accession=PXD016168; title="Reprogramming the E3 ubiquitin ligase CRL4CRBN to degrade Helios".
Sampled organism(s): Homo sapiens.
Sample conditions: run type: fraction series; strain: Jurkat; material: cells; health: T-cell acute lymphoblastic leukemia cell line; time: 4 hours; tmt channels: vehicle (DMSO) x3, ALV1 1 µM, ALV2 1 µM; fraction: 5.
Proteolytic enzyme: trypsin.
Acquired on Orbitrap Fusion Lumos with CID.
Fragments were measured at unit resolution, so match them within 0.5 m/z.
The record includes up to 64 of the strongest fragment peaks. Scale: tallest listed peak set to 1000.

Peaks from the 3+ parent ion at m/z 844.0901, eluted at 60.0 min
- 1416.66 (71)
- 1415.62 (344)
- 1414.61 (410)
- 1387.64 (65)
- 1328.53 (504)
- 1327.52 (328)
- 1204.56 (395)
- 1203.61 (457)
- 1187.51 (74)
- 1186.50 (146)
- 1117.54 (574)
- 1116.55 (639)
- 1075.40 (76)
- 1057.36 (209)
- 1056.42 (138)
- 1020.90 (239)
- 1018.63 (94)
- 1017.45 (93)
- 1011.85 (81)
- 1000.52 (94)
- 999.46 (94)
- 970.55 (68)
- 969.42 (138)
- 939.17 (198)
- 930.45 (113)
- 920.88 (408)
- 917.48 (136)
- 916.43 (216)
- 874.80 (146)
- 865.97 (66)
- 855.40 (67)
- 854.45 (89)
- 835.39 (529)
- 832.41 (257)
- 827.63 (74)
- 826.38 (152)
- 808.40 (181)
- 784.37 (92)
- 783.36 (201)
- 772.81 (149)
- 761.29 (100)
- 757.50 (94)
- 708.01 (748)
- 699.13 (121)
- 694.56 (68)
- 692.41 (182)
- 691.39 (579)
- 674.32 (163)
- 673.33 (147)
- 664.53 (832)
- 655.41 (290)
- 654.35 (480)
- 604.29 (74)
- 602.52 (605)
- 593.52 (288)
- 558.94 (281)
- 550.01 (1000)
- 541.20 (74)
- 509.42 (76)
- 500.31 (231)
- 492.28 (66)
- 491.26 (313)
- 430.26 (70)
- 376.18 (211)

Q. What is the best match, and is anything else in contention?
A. (tmt)-LSSSSPGATVSPSSSDAEYDK(tmt), probability 99%

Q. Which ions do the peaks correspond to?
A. y1 (376.18) | b2 (430.26) | y2 (491.26) | y2 isotope (492.28) | b9(2+) (509.42) | b10-H2O(2+) (550.01) | b10(2+) (558.94) | b11-H2O(2+) (593.52) | b11(2+) (602.52) | b4 (604.29) | y3 (654.35) | y10(2+) (664.53) | b5-H2O (673.33) | b5 (691.39) | b5 isotope (692.41) | b13(2+) (694.56) | y11(2+) (708.01) | y12(2+) (757.50) | y4 (783.36) | y4 isotope (784.37) | y5 (854.45) | b17(2+) (874.80) | b8 (916.43) | b8 isotope (917.48) | y16(2+) (920.88) | b18(2+) (939.17) | y6 (969.42) | y6 isotope (970.55) | b9-H2O (999.46) | b9 (1017.45) | b19(2+) (1020.90) | y7 (1056.42) | b10 (1116.55) | b11 (1203.61) | b11 isotope (1204.56) | y10 (1327.52) | b13 (1387.64) | y11 (1414.61) | y11 isotope (1415.62)